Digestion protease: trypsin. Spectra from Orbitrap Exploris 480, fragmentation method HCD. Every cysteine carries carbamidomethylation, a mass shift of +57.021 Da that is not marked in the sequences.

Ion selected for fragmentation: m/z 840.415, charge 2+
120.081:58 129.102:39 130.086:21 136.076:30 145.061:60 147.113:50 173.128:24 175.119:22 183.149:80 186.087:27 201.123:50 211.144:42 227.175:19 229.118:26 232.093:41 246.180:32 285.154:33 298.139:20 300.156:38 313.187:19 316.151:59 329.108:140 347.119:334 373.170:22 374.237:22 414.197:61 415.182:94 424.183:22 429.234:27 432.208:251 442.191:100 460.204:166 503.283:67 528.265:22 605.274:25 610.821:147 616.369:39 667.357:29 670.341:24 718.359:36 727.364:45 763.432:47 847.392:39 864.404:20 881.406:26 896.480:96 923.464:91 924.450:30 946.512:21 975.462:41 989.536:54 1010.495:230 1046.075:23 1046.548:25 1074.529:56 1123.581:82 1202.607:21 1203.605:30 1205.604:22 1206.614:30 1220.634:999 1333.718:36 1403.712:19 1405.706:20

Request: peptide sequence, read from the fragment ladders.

Precursor m/z 840.415, charge 2+, neutral mass 1678.815 Da.

From a start of water plus a proton (19.018), the y ions read from the C-terminal end:
y1 147.113: +128.095 = K
y2 246.180: +99.067 = V
y3 374.237: +128.057 = Q
y4 503.283: +129.046 = E
y5 616.369: +113.086 = L/I
y6 763.432: +147.063 = F
y7 923.464: +160.032 = C(+57.02)
y8 1010.495: +87.031 = S
y9 1123.581: +113.086 = L/I
y10 1220.634: +97.053 = P
y11 1333.718: +113.084 = L/I
Between the last y ion and the whole peptide (MH+): 346.10 = a gap (could be C(+57.02) + W, in either order)

b series | from N-terminus | start H+ (1.007):
b2 145.061: +144.054 = a gap (could be G + S, in either order)
b3 232.093: +87.032 = S
b4 347.119: +115.026 = D
b5 460.204: +113.085 = L/I
b7 670.341: +210.137 = a gap (could be L/I + P, in either order)

So far the sequence reads <gap 144.054>SDLPLSCFLEQVK, with masses in place of the unread parts. Mass does not tell L from I, so L stands for either.

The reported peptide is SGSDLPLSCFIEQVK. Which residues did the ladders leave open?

SG weighs 144.053, for the gap of 144.054.
Calculated mass 1678.824 Da; observed 1678.815 Da.

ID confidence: 99%
Fragment annotation:
m/z 147.11: y1 +K
m/z 246.18: y2 +V
m/z 374.24: y3 +Q
m/z 503.28: y4 +E
m/z 616.37: y5 +I
m/z 763.43: y6 +F
m/z 923.46: y7 +C
m/z 1010.50: y8 +S
m/z 1123.58: y9 +L
m/z 1220.63: y10 +P
m/z 610.82: y10(2+)
m/z 1333.72: y11 +L
m/z 667.36: y11(2+)
m/z 145.06: b2 +SG
m/z 232.09: b3 +S
m/z 347.12: b4 +D
m/z 460.20: b5 +L
m/z 670.34: b7 +PL
m/z 129.10: y1-H2O
m/z 130.09: y1-NH3
m/z 1203.61: y10-NH3
m/z 329.11: b4-H2O
m/z 442.19: b5-H2O
m/z 432.21: a5
m/z 173.13: int(LS-CO)
m/z 183.15: int(LP-CO)
m/z 201.12: int(LS)
m/z 211.14: int(LP)
m/z 229.12: int(DL)
m/z 298.14: int(SDL-H2O)
m/z 316.15: int(SDL)
m/z 373.17: int(GSDL)
m/z 605.27: int(PLSCF)
m/z 718.36: int(PLSCFI)
m/z 120.08: F immonium